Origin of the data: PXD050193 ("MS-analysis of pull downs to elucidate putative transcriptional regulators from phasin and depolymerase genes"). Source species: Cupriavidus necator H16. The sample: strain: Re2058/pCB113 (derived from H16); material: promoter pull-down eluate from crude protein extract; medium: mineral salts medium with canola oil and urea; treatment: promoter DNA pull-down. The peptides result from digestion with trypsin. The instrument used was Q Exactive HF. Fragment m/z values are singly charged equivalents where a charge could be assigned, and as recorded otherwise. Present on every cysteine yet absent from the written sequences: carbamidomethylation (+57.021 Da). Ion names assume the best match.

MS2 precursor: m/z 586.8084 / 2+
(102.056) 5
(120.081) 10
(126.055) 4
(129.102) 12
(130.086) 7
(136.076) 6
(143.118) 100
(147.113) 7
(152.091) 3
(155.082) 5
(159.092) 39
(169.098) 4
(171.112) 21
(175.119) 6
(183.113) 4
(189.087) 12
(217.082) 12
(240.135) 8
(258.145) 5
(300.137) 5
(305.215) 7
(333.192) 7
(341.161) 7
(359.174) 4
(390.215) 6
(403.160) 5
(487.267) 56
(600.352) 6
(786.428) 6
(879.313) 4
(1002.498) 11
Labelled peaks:
y_1 +K 147.113
y_2 +W 333.192
y_3 +G 390.215
y_4 +P 487.267
y_5 +L 600.352
y_6 +W 786.428
y_8 +SE 1002.498
b_2 +GI 171.112
b_3 +S 258.145
y_1-H2O 129.102
y_1-NH3 130.086
b_3-H2O 240.135
a_2 143.118
internal-PG 155.082
internal-SE-CO 189.087
internal-SE 217.082
internal-PGW 341.161
internal-SEW 403.160
Imm-E 102.056
Imm-W 159.092
Best hit: GISEWLPGWK, 99%
Modified residues: none
Chemical formula: C57H81N13O14
Theoretical neutral mass: 1171.6026 Da
Precursor error: -0.3 ppm
Explained intensity: 86%
Cleavages seen: 8 of 9
Source protein: Ribonuclease H (rnhA, Q0K8W6)
Taxon: Cupriavidus necator
Order not fixed by the main ion series: G1-I2